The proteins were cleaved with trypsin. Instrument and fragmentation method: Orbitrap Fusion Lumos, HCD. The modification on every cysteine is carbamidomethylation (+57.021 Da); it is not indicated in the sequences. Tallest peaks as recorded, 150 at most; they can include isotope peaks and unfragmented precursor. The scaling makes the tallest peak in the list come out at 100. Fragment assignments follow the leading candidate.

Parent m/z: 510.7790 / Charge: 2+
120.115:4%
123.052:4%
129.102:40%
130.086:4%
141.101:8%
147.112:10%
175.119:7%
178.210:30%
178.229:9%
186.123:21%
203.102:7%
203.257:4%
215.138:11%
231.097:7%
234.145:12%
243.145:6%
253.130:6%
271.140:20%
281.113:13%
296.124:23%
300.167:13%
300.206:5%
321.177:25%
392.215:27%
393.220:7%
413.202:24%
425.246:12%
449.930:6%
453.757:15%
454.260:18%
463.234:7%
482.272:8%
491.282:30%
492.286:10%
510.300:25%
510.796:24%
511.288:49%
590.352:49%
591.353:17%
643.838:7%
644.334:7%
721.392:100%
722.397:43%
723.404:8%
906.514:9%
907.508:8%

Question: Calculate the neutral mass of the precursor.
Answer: The m/z less the proton mass (1.00728), all multiplied by 2, is 1019.543 Da.

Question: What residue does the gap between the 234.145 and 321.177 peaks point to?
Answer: A residue mass of 87.032, that of serine (S), matches the observed gap of 87.032.

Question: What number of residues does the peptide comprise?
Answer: A total of 9 residues.

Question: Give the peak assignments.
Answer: 147.112 y(1), 234.145 y(2), 321.177 y(3), 392.215 y(4), 491.282 y(5), 590.352 y(6), 721.392 y(7), 482.272 y(8)^2, 300.167 b(2), 129.102 y(1)-H2O, 130.086 y(1)-NH3, 393.220 y(4) isotope, 492.286 y(5) isotope, 591.353 y(6) isotope, 722.397 y(7) isotope, 723.404 y(7) 2nd isotope

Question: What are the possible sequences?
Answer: GK(gg)MVVASSK
Confidence: confident, 99%

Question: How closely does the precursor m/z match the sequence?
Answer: The theoretical value, m/z 510.7790, yields a relative error of +0.1 ppm.

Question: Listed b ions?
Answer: b2.